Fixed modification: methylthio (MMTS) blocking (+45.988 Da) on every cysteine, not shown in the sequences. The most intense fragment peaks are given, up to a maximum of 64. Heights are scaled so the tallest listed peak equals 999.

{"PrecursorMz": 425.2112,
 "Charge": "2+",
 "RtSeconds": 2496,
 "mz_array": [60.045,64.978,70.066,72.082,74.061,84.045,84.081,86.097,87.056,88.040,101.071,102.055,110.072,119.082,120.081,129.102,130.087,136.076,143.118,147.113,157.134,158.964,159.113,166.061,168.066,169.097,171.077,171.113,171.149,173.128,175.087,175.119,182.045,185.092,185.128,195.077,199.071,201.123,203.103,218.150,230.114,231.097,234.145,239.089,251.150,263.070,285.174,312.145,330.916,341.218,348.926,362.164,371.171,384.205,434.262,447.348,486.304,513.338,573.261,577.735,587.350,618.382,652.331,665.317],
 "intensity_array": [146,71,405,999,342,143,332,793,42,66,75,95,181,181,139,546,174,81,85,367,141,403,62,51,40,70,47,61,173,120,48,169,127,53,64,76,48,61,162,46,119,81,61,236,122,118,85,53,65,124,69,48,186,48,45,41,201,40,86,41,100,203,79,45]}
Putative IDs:
- DM(ox)TPTIR, 0.95
Modified residues: oxidation on M2
Calculated mass: 848.4062 Da
Precursor mass error: +1.9 ppm
Backbone bonds with an ion: 3 of 6
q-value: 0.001
From protein: Receptor-binding cancer antigen expressed on SiSo cells (EBAG9, O00559)
Organism: Homo sapiens
Ion assignments: 70.066 (P immonium), 74.061 (T immonium), 86.097 (L/I immonium), 88.040 (a1), 175.119 (y1), 199.071 (b2-CH4SO), 263.070 (b2), 285.174 (y5-H2O++), 486.304 (y4), 587.350 (y5)

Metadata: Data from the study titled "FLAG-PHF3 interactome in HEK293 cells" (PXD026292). Sample organism: Homo sapiens. Recorded for this sample: strain: HEK293T; material: cells (anti-FLAG immunoprecipitate); time: 48 h after transfection. Digestion was done with trypsin. How were the spectra acquired? On Q Exactive, using HCD.